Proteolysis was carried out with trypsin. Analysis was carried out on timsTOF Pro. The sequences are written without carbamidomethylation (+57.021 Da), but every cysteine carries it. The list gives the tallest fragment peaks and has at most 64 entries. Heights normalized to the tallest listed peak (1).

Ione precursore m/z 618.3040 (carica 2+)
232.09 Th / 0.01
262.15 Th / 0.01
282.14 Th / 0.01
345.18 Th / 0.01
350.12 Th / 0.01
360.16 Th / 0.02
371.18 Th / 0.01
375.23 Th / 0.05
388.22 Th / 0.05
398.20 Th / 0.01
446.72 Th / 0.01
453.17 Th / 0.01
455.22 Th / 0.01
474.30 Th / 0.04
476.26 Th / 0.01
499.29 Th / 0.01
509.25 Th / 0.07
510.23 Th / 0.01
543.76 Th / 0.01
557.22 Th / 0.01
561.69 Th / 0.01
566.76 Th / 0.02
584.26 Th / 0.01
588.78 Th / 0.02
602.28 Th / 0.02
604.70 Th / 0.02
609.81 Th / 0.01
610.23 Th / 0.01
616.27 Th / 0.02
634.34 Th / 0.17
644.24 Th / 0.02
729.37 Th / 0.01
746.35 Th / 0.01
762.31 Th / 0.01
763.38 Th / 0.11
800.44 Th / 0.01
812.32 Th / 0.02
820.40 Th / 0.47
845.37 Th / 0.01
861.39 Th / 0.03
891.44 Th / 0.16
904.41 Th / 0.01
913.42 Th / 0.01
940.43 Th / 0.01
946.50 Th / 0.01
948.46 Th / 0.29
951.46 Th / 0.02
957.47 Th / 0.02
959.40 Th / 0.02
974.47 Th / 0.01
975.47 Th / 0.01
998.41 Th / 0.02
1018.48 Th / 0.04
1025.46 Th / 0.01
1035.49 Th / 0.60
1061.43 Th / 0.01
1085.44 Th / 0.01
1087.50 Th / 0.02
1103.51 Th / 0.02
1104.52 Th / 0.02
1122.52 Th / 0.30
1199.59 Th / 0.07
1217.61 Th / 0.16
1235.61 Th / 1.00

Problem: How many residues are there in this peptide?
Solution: The peptide is 12 residues long.

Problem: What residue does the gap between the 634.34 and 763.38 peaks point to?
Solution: With a residue mass of 129.04, glutamate (E) matches the gap of 129.04.

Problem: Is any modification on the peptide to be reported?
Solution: No, none.

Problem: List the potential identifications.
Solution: LSSGAGECVISR 99%

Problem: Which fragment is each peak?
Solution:
ion	m/z
y2	262.15
y3	375.23
y4	474.30
y5	634.34
y6	763.38
y7	820.40
y8	891.44
y9	948.46
y10	1035.49
y11	1122.52
b4	345.18
b7	602.28
b8	762.31
b9	861.39
b10	974.47
y6-NH3	746.35
y10-NH3	1018.48
y10-H2O²⁺	509.25
y11-H2O	1104.52
b5-H2O	398.20
b6-H2O	455.22
b7-H2O	584.26
prec	1235.61
internal SSG	232.09
b10 iso1	975.47

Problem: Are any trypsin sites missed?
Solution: The peptide contains none.

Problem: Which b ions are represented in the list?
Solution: b4, b7, b8, b9 and b10.

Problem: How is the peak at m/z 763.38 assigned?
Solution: m/z 763.38 is identified as y6, representing the last 6 residues (ECVISR), charge 1+.